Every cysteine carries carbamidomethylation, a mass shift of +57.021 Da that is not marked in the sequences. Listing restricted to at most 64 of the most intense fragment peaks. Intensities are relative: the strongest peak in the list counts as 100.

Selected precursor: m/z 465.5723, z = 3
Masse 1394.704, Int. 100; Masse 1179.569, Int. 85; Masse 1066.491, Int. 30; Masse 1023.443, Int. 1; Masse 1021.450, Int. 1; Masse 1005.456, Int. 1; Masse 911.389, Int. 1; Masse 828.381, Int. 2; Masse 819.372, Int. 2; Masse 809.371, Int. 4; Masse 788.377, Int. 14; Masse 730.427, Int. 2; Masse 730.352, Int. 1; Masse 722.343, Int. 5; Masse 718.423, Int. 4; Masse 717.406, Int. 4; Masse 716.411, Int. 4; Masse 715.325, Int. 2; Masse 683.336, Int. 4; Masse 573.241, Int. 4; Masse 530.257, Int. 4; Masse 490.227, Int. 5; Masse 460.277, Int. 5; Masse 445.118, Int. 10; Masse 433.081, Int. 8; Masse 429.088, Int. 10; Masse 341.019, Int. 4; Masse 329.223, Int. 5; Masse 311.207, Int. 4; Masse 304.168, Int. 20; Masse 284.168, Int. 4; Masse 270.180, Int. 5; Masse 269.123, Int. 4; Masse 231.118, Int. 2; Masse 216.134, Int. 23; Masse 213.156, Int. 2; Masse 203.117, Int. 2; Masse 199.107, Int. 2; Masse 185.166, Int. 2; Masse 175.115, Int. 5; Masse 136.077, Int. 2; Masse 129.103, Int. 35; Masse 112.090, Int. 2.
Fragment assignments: y4++ = 304.168 | y7++ = 490.227 | y8 = 1066.491 | y9 = 1179.569 | b2 = 216.134 | b3 = 329.223 | b7 = 788.377 | b2-NH3 = 199.107 | b3-H2O = 311.207 | parent = 1394.704
Candidates:
1. SKLSQEDFRER (90%)
Bonds covered: 4 of 10; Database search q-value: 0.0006; Observed mass: 1393.695 Da

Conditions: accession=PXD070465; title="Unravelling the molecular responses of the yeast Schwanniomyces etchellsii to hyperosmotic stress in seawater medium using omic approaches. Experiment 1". Sample details: organism: Schwanniomyces etchellsii; strain: CECT 11406; material: yeast cells. Digestion was done with trypsin. The instrument used was TripleTOF 6600+.